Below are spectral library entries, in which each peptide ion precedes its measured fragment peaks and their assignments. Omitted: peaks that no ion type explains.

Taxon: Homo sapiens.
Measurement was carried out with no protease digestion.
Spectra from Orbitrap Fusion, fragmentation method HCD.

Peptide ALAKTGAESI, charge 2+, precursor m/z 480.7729
[84.044]=9 (imm(E-18));[84.081]=21 (imm(K-17));[86.096]=100 (imm(L/I));[101.071]=6 (int(GA-28));[102.055]=6 (imm(E));[129.066]=2 (int(GA));[132.102]=37 (y1);[157.134]=62 (a2);[159.076]=4 (int(TG));[185.129]=42 (b2);
[189.087]=2 (int(ES-28));[200.140]=9 (int(AK));[201.087]=2 (int(AE));[201.124]=9 (y2-18);[212.103]=2 (int(TGA-18));[217.082]=6 (int(ES));[219.134]=36 (y2);[230.114]=5 (int(TGA));[256.166]=4 (b3);[288.119]=1 (int(AES));
[330.166]=2 (y3-18);[348.177]=1 (y3);[358.210]=3 (int(AKTG));[359.156]=6 (int(TGAE));[384.261]=3 (b4);[388.711]=2 (y8(2+));[406.219]=3 (b9-18(2+));[415.225]=11 (b9(2+));[445.253]=2 (y9(2+));[471.767]=15 (precursor-18(2+));
[485.309]=2 (b5);[542.331]=2 (b6);[577.284]=5 (y6);[613.367]=6 (b7);[687.368]=2 (y7-18);[705.378]=9 (y7);[724.401]=3 (b8-18);[742.410]=34 (b8);[758.404]=8 (y8-18);[776.415]=69 (y8);
[811.432]=7 (b9-18);[829.442]=27 (b9);[889.498]=1 (y9)
Probability correct: 0.99

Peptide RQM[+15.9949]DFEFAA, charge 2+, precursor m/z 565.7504
[84.044]=4 (imm(E-18));[90.055]=3 (y1);[101.071]=1 (imm(Q));[102.055]=7 (imm(E));[112.087]=2 (imm(R-17));[120.081]=100 (imm(F));[161.092]=30 (y2);[191.118]=5 (int(FA-28));[219.113]=8 (int(FA));[249.124]=1 (int(FE-28));
[257.173]=1 (a2);[268.141]=1 (b2-17);[274.118]=2 (b4(2+));[277.118]=3 (int(FE));[285.167]=2 (b2);[308.161]=8 (y3);[347.653]=2 (b5(2+));[412.174]=5 (b6(2+));[432.203]=3 (b3);[476.703]=1 (b7-18(2+));
[483.231]=15 (b4-64);[485.708]=32 (b7(2+));[512.222]=4 (b8-18(2+));[512.717]=5 (b8-17(2+));[521.227]=72 (b8(2+));[547.230]=20 (b4);[556.746]=6 (precursor-18(2+));[630.300]=5 (b5-64);[666.303]=1 (a5);[694.298]=13 (b5);
[759.342]=23 (b6-64);[795.345]=6 (a6);[806.317]=1 (b6-17);[823.340]=89 (b6);[906.409]=8 (b7-64);[942.413]=7 (a7);[952.395]=1 (b7-18);[970.408]=64 (b7);[1041.444]=3 (b8)
Probability correct: 0.99

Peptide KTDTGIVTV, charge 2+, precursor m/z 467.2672
[84.081]=40 (imm(K-17));[86.096]=25 (imm(L/I));[101.107]=1 (a1);[118.086]=51 (y1);[159.077]=1 (int(TG));[199.072]=2 (int(TD-18));[201.124]=19 (y2-18);[212.140]=1 (b2-18);[217.082]=3 (int(TD));[219.134]=94 (y2);
[230.150]=2 (b2);[256.093]=5 (int(DTG-18));[272.161]=2 (int(TGI));[274.104]=4 (int(DTG));[300.192]=4 (y3-18);[318.130]=1 (int(TDT));[318.203]=9 (y3);[345.177]=5 (b3);[358.204]=5 (b7(2+));[371.229]=2 (int(TGIV));
[375.152]=4 (int(TDTG));[387.188]=4 (int(DTGI));[399.722]=9 (b8-18(2+));[408.728]=29 (b8(2+));[428.215]=2 (b4-18);[446.225]=3 (b4);[458.262]=22 (precursor-18(2+));[485.236]=3 (b5-18);[503.247]=7 (b5);[588.336]=11 (a6);
[598.321]=7 (b6-18);[616.331]=50 (b6);[687.404]=10 (a7);[697.389]=8 (b7-18);[715.399]=100 (b7);[798.436]=11 (b8-18);[816.447]=48 (b8)
Probability correct: 0.99

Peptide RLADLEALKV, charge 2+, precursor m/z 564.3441
[84.045]=4 (imm(E-18));[84.081]=77 (imm(K-17));[86.097]=47 (imm(L/I));[101.108]=3 (imm(K));[102.056]=9 (imm(E));[112.088]=4 (imm(R-17));[229.157]=10 (y2-17);[242.189]=10 (int(LK));[242.198]=2 (a2);[243.137]=2 (int(LE));
[246.184]=38 (y2);[253.169]=4 (b2-17);[300.159]=2 (int(LAD));[314.174]=2 (int(LEA));[324.207]=2 (b3-17);[341.233]=5 (b3);[349.700]=2 (b6(2+));[359.269]=5 (y3);[385.218]=3 (b7(2+));[430.307]=3 (y4);
[439.235]=20 (b4-17);[456.262]=66 (b4);[552.321]=6 (b5-17);[555.345]=5 (precursor-18(2+));[569.347]=20 (b5);[670.396]=23 (a6);[672.436]=4 (y6);[680.379]=2 (b6-18);[681.365]=14 (b6-17);[698.392]=80 (b6);
[741.434]=34 (a7);[752.404]=6 (b7-17);[769.429]=74 (b7);[854.519]=67 (a8);[858.497]=3 (y8);[865.495]=3 (b8-17);[882.515]=100 (b8);[1010.608]=3 (b9);[1011.614]=3 (b9+i)
Probability correct: 0.99

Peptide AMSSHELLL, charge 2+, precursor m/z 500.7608
[84.044]=3 (imm(E-18));[86.096]=100 (imm(L/I));[102.055]=2 (imm(E));[104.053]=9 (imm(M));[110.071]=20 (imm(H));[132.102]=53 (y1);[175.090]=27 (a2);[197.104]=1 (int(SH-28));[203.085]=11 (b2);[215.139]=2 (int(EL-28));
[225.098]=4 (int(SH));[239.114]=2 (int(HE-28));[243.135]=2 (int(EL));[245.186]=17 (y2);[249.099]=3 (int(HE-18));[267.109]=8 (int(HE));[294.120]=4 (int(SSH-18));[312.131]=10 (int(SSH));[354.141]=5 (int(SHE));[362.183]=5 (int(HEL-18));
[378.671]=3 (b7(2+));[380.193]=2 (int(HEL));[426.209]=2 (b8-18(2+));[435.214]=15 (b8(2+));[441.173]=20 (int(SSHE));[465.241]=1 (y8(2+));[467.224]=2 (int(SHEL));[486.214]=5 (a5);[491.755]=10 (precursor-18(2+));[496.199]=3 (b5-18);
[514.209]=5 (b5);[615.255]=4 (a6);[625.238]=2 (b6-18);[643.251]=24 (b6);[728.339]=7 (a7);[738.321]=3 (b7-18);[756.334]=54 (b7);[780.425]=2 (y7-18);[798.435]=22 (y7);[841.425]=3 (a8);
[851.411]=2 (b8-18);[869.418]=69 (b8)
Probability correct: 0.99

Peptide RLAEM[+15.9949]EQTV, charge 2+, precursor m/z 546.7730
[84.044]=23 (imm(E-18));[86.096]=47 (imm(L/I));[101.071]=10 (imm(Q));[102.055]=16 (imm(E));[118.086]=24 (y1);[201.123]=10 (y2-18);[219.134]=48 (y2);[259.075]=5 (int(EM[+15.9949]-18));[270.193]=6 (b2);[277.086]=6 (int(EM[+15.9949]));
[309.158]=6 (b5(2+));[313.234]=6 (a3);[329.182]=3 (y3-18);[341.229]=16 (b3);[347.192]=4 (y3);[373.680]=9 (b6(2+));[437.708]=8 (b7(2+));[442.277]=8 (a4);[453.245]=3 (b4-17);[470.272]=43 (b4);
[479.227]=18 (b8-18(2+));[488.232]=85 (b8(2+));[514.771]=6 (precursor-64(2+));[537.766]=100 (precursor-18(2+));[553.310]=15 (b5-64);[617.308]=33 (b5);[682.351]=21 (b6-64);[718.355]=10 (a6);[746.350]=37 (b6);[810.409]=14 (b7-64);
[874.408]=73 (b7);[957.446]=11 (b8-18);[958.437]=4 (b8-17);[975.455]=18 (b8)
Probability correct: 0.99